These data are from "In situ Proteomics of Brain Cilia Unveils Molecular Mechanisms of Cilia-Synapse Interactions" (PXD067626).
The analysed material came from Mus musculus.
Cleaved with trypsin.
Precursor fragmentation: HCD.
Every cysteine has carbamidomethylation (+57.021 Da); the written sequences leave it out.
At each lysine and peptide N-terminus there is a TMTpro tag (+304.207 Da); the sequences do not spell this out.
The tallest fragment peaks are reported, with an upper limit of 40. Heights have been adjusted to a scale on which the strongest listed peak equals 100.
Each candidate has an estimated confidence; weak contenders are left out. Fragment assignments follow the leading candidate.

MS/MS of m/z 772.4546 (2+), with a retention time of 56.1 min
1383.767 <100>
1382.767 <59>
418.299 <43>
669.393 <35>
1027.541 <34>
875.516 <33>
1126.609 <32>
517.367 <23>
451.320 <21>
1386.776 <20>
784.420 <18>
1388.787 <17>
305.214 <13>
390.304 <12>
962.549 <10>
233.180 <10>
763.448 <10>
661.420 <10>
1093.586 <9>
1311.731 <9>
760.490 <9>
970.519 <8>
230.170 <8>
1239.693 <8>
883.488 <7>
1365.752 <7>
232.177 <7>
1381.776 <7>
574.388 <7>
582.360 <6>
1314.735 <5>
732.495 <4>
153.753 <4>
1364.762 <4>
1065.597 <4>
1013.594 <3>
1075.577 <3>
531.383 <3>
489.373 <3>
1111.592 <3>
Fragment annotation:
- 305.21: cleaved tag
- 390.30: a1
- 418.30: b1
- 451.32: y1
- 489.37: a2
- 517.37: b2
- 574.39: b3
- 582.36: y2
- 661.42: b4
- 669.39: y3
- 732.50: a5
- 760.49: b5
- 763.45: precursor-H2O++
- 784.42: y4
- 875.52: b6
- 883.49: y5
- 962.55: b7
- 970.52: y6
- 1027.54: y7
- 1065.60: a8
- 1075.58: b8-H2O
- 1093.59: b8
- 1126.61: y8
ID: LVGSVDSMK - 99%
Mods: only the fixed ones | Theoretical neutral mass: 1542.8937 Da | Precursor error: +0.6 ppm | Explained intensity: 56% | Cleavages seen: 8 of 8 | Protein: Brefeldin A-inhibited guanine nucleotide-exchange protein 3 (Arfgef3, Q3UGY8) | Position in protein: 332-340 | Organism: Mus musculus | Order not fixed by the main ion series: none